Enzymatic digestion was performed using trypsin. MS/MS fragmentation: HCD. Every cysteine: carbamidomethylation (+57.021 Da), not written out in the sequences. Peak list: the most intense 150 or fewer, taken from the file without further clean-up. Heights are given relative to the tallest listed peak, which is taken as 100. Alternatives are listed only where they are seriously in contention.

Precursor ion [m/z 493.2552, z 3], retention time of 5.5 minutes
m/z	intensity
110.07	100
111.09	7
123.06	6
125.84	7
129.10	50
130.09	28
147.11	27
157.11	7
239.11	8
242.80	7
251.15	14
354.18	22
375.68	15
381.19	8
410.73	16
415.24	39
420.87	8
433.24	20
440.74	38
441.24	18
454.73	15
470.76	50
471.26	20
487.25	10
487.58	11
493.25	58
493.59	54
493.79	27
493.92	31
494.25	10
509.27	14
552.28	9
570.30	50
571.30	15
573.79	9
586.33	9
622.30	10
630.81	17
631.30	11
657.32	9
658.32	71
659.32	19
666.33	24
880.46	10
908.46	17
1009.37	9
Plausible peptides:
1. RKEEDLHHTNAK	99%
Molecular formula: C61H100N22O21; Error: +0.3 ppm; Share of listed intensity explained: 61%; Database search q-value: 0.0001; Residues the ladder does not order: R1-D5
Fragment annotation: 110.07 imm H, 129.10 y(1)-H2O, 130.09 y(1)-NH3, 147.11 y(1), 239.11 int(HT), 251.15 int(LH), 354.18 y(6)++, 410.73 y(7)++, 415.24 y(4)-H2O, 433.24 y(4), 454.73 b(7)++, 487.25 parent-H2O+++, 487.58 parent-NH3+++, 552.28 y(5)-H2O, 570.30 y(5), 571.30 y(5) isotope, 573.79 b(9)++, 622.30 b(10)-NH3++, 630.81 b(10)++, 631.30 b(10)++ isotope, 657.32 b(11)-H2O++, 658.32 b(5), 659.32 b(5) isotope, 666.33 b(11)++, 880.46 a(7), 908.46 b(7)